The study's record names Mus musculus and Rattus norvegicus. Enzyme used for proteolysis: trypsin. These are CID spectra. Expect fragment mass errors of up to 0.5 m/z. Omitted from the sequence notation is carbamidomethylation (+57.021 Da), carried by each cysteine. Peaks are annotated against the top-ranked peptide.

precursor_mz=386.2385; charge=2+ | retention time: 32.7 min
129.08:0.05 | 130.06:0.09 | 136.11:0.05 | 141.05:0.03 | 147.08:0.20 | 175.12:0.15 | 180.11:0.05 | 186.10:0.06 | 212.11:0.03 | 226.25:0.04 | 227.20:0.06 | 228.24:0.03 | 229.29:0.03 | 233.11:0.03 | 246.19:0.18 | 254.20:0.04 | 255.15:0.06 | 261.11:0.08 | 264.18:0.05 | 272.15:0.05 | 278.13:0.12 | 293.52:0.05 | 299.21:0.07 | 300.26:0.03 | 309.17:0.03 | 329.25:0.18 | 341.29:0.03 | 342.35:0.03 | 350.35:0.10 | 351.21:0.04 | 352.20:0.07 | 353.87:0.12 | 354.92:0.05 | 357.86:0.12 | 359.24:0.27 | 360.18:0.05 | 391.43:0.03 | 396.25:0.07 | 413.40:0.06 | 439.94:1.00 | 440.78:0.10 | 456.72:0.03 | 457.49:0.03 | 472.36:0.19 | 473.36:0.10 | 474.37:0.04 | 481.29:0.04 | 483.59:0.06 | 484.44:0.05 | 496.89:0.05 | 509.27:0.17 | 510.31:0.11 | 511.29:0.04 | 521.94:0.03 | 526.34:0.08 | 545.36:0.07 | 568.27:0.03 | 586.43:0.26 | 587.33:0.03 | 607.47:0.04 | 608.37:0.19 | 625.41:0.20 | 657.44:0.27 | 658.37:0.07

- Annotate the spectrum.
  y1-H2O: 129.08
y1-NH3: 130.06
y1: 147.08
b3: 186.10
y2: 246.19
y6^2: 329.25
y3-H2O: 341.29
y7^2: 357.86
y3: 359.24
y3 iso1: 360.18
b5-NH3: 396.25
y4: 472.36
b6-NH3: 509.27
b6: 526.34
y5: 586.43
y5 iso1: 587.33
b7-NH3: 608.37
b7: 625.41
y6: 657.44
y6 iso1: 658.37

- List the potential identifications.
  #1 GGANLLVK: very high, 99%

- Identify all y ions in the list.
  y1, y2, y3, y4, y5, y6 and y7.

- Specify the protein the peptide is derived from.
  Sodium channel protein type 1 subunit alpha (Scn1a, A2APX8, Mus musculus), residues 1949 to 1956 (not unique: other genes encoding it, 3).